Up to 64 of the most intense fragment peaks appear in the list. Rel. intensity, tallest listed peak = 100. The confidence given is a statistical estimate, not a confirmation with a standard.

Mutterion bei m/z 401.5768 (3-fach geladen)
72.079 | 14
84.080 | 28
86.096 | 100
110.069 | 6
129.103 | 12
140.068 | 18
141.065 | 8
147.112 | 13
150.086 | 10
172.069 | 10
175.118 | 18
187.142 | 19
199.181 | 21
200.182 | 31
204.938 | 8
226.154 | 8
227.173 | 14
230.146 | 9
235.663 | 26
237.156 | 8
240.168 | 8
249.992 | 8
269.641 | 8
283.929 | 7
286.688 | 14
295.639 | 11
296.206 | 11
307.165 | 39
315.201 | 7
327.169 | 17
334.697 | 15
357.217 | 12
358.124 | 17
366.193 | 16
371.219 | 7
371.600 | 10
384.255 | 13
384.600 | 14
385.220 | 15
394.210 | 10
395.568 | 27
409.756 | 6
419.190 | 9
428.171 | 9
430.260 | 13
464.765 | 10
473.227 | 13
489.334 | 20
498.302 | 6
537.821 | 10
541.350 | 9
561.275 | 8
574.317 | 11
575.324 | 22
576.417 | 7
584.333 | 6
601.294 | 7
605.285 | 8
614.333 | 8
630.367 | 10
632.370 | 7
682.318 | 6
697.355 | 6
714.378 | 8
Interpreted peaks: 147.112 [y1 +K], 489.334 [y4 +ITK], 409.756 [y7++ +IDT], 385.220 [b3 +LRD], 498.302 [b4 +I], 307.165 [b5++ +D], 714.378 [b6 +T], 464.765 [b8++ +IT], 129.103 [y1-H2O], 286.688 [y5-H2O++], 697.355 [b6-NH3], 395.568 [p-H2O+++], 84.080 [imm K-NH3], 86.096 [imm L/I]
Sequence: LRDIDTITKK (0.95)
Theoretical neutral mass: 1201.7030 Da
Precursor error: +4.6 ppm
Explained intensity: 35%
Cleavages seen: 6 of 9
Measured neutral mass: 1201.709 Da

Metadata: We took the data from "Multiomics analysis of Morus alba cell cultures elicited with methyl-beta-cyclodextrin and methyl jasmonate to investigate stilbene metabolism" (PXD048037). Sample: Morus alba. The sample: material: suspension culture cells; extract: total protein, phenol extraction, tryptic digest. The proteins underwent trypsin digestion. The instrument in this experiment was 6550 iFunnel Q-TOF LC/MS; ions were fragmented by CID.